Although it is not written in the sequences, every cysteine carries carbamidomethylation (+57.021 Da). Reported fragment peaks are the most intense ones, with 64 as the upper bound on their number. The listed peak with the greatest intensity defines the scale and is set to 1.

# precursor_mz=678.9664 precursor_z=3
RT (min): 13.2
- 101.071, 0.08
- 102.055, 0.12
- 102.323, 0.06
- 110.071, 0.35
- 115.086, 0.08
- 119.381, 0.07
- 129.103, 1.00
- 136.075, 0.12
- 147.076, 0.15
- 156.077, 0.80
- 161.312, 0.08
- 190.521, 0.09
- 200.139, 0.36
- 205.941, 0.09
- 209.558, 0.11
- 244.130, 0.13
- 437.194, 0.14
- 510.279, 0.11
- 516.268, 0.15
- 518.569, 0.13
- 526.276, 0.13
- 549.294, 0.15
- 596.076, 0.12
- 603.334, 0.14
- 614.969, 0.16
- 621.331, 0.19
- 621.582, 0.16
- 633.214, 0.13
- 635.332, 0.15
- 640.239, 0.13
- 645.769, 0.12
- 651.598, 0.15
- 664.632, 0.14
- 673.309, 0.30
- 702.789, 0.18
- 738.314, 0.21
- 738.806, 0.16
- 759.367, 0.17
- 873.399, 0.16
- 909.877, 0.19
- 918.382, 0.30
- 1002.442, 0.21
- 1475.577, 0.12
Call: AKTCVADESAENCDKSLH, high
Chemical formula: C80H131N25O33S2 | Mass error: -0.4 ppm | Explained intensity: 37% | Backbone bonds with an ion: 6 of 17 | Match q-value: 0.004 | Species: Homo sapiens | Observed mass: 2033.877 Da
Labelled peaks: 102.06: immonium E; 110.07: immonium H; 156.08: y1; 200.14: b2; 437.19: y7++; 702.79: y12++; 738.31: y13++; 873.40: y7; 909.88: y16-NH3++; 918.38: y16++; 1002.44: y8

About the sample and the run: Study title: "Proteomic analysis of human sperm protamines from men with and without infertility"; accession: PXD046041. Source species: Homo sapiens. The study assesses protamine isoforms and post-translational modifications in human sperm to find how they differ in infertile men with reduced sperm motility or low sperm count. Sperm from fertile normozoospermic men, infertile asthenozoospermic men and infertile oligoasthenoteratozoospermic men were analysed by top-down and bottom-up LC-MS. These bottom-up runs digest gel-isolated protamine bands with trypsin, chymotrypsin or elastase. The sample: material: sperm; extract: acid-extracted protamines, gel bands of protamine 1 and 2. The protease used was chymotrypsin. The mass spectrometer was Orbitrap Fusion Lumos.